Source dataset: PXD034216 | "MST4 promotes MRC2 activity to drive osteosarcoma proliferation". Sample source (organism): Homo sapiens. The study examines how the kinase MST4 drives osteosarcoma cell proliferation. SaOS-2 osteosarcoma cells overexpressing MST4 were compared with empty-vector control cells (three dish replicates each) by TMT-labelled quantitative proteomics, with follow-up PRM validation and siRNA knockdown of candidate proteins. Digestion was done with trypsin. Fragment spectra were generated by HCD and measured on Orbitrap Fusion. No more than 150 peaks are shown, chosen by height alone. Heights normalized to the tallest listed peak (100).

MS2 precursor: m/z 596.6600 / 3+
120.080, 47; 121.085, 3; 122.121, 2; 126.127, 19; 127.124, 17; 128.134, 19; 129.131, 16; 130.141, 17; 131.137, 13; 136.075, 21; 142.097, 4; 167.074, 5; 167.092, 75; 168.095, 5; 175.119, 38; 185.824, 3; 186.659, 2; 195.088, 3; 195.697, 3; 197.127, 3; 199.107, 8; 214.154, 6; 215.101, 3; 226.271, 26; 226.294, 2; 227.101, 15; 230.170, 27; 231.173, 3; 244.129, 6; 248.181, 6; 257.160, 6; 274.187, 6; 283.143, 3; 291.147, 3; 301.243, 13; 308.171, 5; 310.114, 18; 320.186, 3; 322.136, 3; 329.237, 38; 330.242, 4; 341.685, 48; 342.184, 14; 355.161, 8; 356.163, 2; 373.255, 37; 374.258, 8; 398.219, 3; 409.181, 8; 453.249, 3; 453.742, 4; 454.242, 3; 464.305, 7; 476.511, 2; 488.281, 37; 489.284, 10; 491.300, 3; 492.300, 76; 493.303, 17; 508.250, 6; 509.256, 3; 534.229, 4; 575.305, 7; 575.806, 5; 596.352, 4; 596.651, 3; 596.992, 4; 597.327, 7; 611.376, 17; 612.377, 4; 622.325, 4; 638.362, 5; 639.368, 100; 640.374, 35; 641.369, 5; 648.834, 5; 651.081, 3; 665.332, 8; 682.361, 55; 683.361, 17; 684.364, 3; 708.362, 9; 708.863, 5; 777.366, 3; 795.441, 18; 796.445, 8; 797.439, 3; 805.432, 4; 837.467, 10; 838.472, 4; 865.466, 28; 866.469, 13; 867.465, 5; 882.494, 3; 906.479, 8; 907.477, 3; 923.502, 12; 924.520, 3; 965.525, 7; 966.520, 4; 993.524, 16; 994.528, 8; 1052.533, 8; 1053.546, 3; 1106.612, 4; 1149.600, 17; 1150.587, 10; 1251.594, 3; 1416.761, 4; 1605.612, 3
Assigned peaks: [(120.080, "imm F"), (121.085, "imm F isotope"), (126.127, "reporter"), (127.124, "reporter"), (128.134, "reporter"), (129.131, "reporter"), (130.141, "reporter"), (131.137, "reporter"), (136.075, "imm Y"), (175.119, "y1+"), (199.107, "internal PE-CO"), (215.101, "internal DV"), (227.101, "internal PE"), (230.170, "whole tag"), (231.173, "whole tag isotope"), (257.160, "y2-NH3+"), (274.187, "y2+"), (301.243, "a1+"), (308.171, "internal IH[Carbamidomethyl]"), (310.114, "internal H[Carbamidomethyl]D"), (329.237, "b1+"), (330.242, "b1+ isotope"), (341.685, "y5++"), (342.184, "y5++ isotope"), (355.161, "internal PEQ"), (356.163, "internal PEQ isotope"), (373.255, "y3+"), (374.258, "y3+ isotope"), (409.181, "internal H[Carbamidomethyl]DV"), (453.249, "y7-H2O++"), (453.742, "y7-NH3++"), (454.242, "y7-NH3++ isotope"), (464.305, "a2+"), (488.281, "y4+"), (489.284, "y4+ isotope"), (492.300, "b2+"), (493.303, "b2+ isotope"), (508.250, "internal H[Carbamidomethyl]DVV"), (509.256, "internal H[Carbamidomethyl]DVV isotope"), (575.305, "y9++"), (575.806, "y9++ isotope"), (611.376, "a3+"), (612.377, "a3+ isotope"), (639.368, "b3+"), (640.374, "b3+ isotope"), (648.834, "y10++"), (665.332, "y5-NH3+"), (682.361, "y5+"), (683.361, "y5+ isotope"), (684.364, "y5+ 2nd isotope"), (708.362, "b9++"), (708.863, "b9++ isotope"), (795.441, "y6+"), (796.445, "y6+ isotope"), (837.467, "a5+"), (838.472, "a5+ isotope"), (865.466, "b5+"), (866.469, "b5+ isotope"), (867.465, "b5+ 2nd isotope"), (906.479, "y7-NH3+"), (907.477, "y7-NH3+ isotope"), (923.502, "y7+"), (965.525, "a6+"), (966.520, "a6+ isotope"), (993.524, "b6+"), (994.528, "b6+ isotope"), (1052.533, "y8+"), (1106.612, "b7+"), (1149.600, "y9+")]
Putative IDs:
* [TMT6plex]-VYFPEQIH[Carbamidomethyl]DVVR - fairly high, 90%
Modifications: a TMT 6/10/11-plex tag on the N-terminus and carbamidomethylation on H8
Formula: C80[13C]4H127N20[15N]O22
Theoretical neutral mass: 1786.9569 Da
Precursor error: +0.7 ppm
Share of listed intensity explained: 81%
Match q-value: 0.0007
Taxon: Homo sapiens
Order not shown by the fragments: none